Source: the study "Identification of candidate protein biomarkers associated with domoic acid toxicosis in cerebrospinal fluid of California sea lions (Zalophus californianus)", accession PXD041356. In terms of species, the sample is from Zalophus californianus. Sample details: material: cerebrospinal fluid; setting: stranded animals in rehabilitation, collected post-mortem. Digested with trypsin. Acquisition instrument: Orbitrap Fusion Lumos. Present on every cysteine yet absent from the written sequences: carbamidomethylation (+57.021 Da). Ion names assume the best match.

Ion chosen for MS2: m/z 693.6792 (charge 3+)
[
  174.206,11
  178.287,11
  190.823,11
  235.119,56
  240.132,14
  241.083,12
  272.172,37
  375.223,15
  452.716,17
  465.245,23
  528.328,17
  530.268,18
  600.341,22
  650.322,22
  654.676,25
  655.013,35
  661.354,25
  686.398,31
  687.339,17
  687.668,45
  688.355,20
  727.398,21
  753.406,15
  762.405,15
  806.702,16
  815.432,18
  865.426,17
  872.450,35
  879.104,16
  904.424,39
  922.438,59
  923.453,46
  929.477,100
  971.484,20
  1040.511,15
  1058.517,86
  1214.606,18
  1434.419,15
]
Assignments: [(272.172, "y2"), (528.328, "y4"), (686.398, "y6"), (815.432, "y7"), (872.450, "y8"), (929.477, "y9"), (465.245, "y9 2+"), (1058.517, "y10"), (1214.606, "y12"), (971.484, "y20 2+"), (235.119, "b2"), (650.322, "b6"), (865.426, "b9"), (922.438, "b10"), (904.424, "b19 2+"), (1040.511, "y10-H2O"), (452.716, "b10-H2O 2+"), (687.668, "parent-H2O 3+")]
Peptide candidates:
  HPSSQLAGSGVEGGEGTQKPR [confident, 99%]
Modified residues: none
Chemical formula: C85H139N29O32
Precursor error: +0.8 ppm
Backbone bonds with an ion: 12 of 20
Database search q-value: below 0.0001
Species: Zalophus californianus
Neutral mass: 2078.016 Da
Stretches of unproven order: S3-L6, A7-S9, G16-T17, Q18-K19, P20-R21